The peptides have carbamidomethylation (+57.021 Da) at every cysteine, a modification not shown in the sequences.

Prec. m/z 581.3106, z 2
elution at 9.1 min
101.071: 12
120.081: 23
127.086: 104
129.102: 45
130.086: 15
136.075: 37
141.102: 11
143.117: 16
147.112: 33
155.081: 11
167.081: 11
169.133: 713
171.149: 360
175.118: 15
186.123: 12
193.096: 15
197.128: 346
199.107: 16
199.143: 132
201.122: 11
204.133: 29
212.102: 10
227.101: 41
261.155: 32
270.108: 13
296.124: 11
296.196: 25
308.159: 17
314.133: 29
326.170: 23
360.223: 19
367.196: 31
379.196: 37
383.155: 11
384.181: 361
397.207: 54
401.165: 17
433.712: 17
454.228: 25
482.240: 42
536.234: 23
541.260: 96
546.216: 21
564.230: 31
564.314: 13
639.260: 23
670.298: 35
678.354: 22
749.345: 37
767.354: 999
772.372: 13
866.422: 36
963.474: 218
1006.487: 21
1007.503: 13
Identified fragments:
147.112 → y1 +K
204.133 → y2 +G
367.196 → y3 +Y
454.228 → y4 +S
541.260 → y5 +S
670.298 → y6 +E
767.354 → y7 +P
384.181 → y7^2
866.422 → y8 +V
433.712 → y8^2
963.474 → y9 +P
482.240 → y9^2
199.143 → b2 +VV
296.196 → b3 +P
129.102 → y1-H2O
130.086 → y1-NH3
186.123 → y2-H2O
749.345 → y7-H2O
171.149 → a2
169.133 → int VP-CO
197.128 → int VP
199.107 → int PE-CO
227.101 → int PE
296.124 → int PES-H2O
308.159 → int VPE-H2O
314.133 → int PES
326.170 → int VPE
401.165 → int PESS
564.230 → int PESSY
136.075 → imm Y
Candidates, best first:
  VVPVPESSYGK (99%)
PTMs: none; Elemental formula: C53H84N12O17; Calculated monoisotopic mass: 1160.6077 Da; Precursor error: -0.9 ppm; Matched intensity: 87%; Bonds covered: 9 of 10; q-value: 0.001; Residues the ladder does not order: none

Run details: Organisms in this study: Dictyostelium discoideum and Salmonella enterica subsp. enterica serovar Typhimurium str. 14028S. The sample: fraction: gel slice 6. The proteins were cleaved with trypsin. The fragmentation method was HCD, and the measurements were made on Q Exactive.